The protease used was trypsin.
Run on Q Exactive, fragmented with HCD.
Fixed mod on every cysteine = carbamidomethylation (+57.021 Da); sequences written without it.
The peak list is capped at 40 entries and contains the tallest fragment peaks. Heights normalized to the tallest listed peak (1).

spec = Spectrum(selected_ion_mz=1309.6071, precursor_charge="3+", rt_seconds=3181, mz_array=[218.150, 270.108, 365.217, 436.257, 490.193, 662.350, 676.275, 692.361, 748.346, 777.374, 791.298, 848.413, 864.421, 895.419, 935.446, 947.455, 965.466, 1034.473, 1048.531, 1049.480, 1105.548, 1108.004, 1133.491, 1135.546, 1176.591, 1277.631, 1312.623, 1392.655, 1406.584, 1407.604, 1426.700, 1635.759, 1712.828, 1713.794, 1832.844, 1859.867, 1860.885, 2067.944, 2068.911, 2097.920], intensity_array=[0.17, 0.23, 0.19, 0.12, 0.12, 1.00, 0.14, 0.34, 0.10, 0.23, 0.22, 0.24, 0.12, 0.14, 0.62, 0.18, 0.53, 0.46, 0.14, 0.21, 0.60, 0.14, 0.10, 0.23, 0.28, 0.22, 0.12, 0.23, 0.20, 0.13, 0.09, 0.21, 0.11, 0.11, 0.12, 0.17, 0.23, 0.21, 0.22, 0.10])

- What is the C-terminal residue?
  Lysine, written K.

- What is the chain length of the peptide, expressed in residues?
  A total of 37 residues.

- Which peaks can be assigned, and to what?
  {"218.15": "y2+ +AK", "365.22": "y3+ +F", "436.26": "y4+ +A", "662.35": "y6+ +PE", "777.37": "y7+ +D", "848.41": "y8+ +A", "935.45": "y9+ +S", "1048.53": "y10+ +L", "1105.55": "y11+ +G", "1176.59": "y12+ +A", "1277.63": "y13+ +T", "1392.66": "y14+ +D", "1635.76": "y16+ +GW", "2067.94": "y20+", "1034.47": "y20++", "1108.00": "y21++ +F", "864.42": "b8+", "965.47": "b9+ +T", "1312.62": "b12+ +PSY", "1712.83": "b16+", "1859.87": "b17+ +F", "947.46": "b9-H2O+", "270.11": "internal PGD", "490.19": "internal PGDYG", "676.28": "internal PGDYGW", "1860.89": "b17+ isotope"}

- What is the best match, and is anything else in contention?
  YLGPFSAQTPSYLTGEFPGDYGWDTAGLSADPEAFAK (very high)